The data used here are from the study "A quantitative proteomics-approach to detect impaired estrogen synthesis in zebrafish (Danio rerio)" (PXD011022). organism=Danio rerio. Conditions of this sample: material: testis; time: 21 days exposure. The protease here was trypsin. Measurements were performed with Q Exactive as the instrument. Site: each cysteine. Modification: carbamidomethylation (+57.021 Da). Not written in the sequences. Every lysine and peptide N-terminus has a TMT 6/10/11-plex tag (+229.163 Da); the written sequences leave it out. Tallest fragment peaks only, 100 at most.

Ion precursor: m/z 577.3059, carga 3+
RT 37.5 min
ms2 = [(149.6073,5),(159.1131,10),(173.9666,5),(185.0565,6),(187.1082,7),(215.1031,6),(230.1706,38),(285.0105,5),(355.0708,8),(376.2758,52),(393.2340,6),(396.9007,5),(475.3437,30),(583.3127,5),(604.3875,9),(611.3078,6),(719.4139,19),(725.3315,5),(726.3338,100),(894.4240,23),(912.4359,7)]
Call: YSMDVSVDEVK 0.99
Modifications: only the fixed ones | Molecular formula: C70[13C]8H126N14[15N]2O25S | Monoisotopic mass: 1728.9010 Da | Intensity explained: 89% | Cleavages seen: 8 of 10 | Protein match: glutamate dehydrogenase [NAD(P)(+)] (glud1b, Q6P3L9) | Position in protein: 136-146
Fragment assignments: 159.1131 is internal-VS-CO | 187.1082 is internal-VS | 215.1031 is internal-DV | 230.1706 is whole tag | 376.2758 is y1 | 393.2340 is b1 | 475.3437 is y2 | 583.3127 is a3 | 604.3875 is y3 | 611.3078 is b3 | 719.4139 is y4 | 726.3338 is b4 | 894.4240 is b6-H2O | 912.4359 is b6